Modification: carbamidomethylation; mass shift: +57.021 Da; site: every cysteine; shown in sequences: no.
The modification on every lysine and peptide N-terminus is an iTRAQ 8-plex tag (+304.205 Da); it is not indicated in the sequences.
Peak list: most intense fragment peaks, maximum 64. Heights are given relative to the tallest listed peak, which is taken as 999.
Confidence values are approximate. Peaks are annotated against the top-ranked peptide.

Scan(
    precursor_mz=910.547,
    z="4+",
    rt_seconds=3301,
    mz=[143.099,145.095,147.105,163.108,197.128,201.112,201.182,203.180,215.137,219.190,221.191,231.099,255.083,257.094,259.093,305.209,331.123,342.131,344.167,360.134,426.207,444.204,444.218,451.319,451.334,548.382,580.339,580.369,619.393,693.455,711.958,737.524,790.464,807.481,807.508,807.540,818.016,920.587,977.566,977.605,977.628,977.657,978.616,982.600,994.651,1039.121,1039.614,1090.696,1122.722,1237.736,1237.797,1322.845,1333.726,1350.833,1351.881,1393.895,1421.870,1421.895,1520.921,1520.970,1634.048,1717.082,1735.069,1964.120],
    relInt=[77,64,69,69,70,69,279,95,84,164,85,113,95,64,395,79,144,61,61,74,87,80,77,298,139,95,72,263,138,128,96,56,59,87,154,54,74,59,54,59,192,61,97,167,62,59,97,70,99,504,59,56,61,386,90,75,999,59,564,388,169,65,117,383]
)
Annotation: y1 (451.319) | y2 (580.369) | y3 (693.455) | y4 (807.481) | y5 (920.587) | y6 (977.605) | y7 (1090.696) | b1 (737.524) | b4 (994.651) | b5 (1122.722) | b6 (1237.736) | b7 (1350.833) | b8 (1421.870) | b9 (1520.921) | b10 (1634.048) | b11 (1735.069) | b14 (1964.120) | b15++ (1039.121) | y4-NH3 (790.464) | b2-NH3 (807.508) | b4-NH3 (977.628) | b11-H2O (1717.082) | a7 (1322.845) | internal TE (231.099) | internal EE (259.093) | b15++ isotope (1039.614)
Sequence: KSGLQDLAVLTGGDLITEELGLNLEK [secure]
Modified residues: only the fixed ones
Elemental formula: C140[13C]21H276N39[15N]3O51
Calculated mass: 3638.0910 Da
Intensity explained: 60%

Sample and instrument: The sample was sourced from Arachis hypogaea. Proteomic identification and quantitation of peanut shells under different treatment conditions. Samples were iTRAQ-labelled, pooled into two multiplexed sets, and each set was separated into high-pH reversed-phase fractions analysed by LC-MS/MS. Experimental condition: run type: fraction series; material: shell; extract: high-pH reversed-phase peptide fraction; itraq channels: mixed treatment conditions. Digestion: trypsin. MS used: TripleTOF 5600.